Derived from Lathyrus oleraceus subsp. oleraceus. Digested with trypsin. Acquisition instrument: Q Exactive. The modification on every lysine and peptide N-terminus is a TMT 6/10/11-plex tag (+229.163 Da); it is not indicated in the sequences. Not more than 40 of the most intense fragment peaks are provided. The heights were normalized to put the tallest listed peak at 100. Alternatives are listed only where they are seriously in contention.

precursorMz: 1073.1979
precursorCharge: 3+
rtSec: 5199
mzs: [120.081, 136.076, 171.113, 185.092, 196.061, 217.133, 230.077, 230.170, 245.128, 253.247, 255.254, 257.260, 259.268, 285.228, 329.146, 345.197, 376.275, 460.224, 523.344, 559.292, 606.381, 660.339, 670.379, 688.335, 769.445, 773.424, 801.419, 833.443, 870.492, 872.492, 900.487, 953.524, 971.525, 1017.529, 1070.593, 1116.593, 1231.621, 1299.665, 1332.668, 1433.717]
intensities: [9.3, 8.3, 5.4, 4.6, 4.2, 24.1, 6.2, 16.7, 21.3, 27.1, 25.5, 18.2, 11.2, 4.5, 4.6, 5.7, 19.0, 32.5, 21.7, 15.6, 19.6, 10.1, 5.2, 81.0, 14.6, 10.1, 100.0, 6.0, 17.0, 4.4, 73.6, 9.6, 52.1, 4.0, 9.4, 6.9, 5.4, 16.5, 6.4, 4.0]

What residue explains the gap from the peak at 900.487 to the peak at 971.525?
Gap: 71.038 | Match: alanine (A) | Residue mass: 71.037

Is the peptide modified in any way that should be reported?
The answer is yes: oxidation on M18 and oxidation on M21.

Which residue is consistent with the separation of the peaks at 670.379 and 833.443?
The peaks are 163.064 apart, matching tyrosine (Y) with residue mass 163.063.

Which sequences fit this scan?
* DDVELVAVNDPFITTDYM(+15.99)TYM(+15.99)FK	0.99

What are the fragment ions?
376.275 y1, 523.344 y2, 670.379 y3, 833.443 y4, 345.197 b1, 460.224 b2, 559.292 b3, 688.335 b4, 801.419 b5, 900.487 b6, 971.525 b7, 1070.593 b8, 1299.665 b10, 606.381 y3-CH4SO, 769.445 y4-CH4SO, 870.492 y5-CH4SO, 1017.529 y6-CH4SO, 660.339 a4, 773.424 a5, 872.492 a6, 171.113 VA internal, 217.133 PF-CO internal, 230.077 ND internal, 245.128 PF internal, 329.146 VND internal, 120.081 imm F, 136.076 imm Y, 230.170 tag ion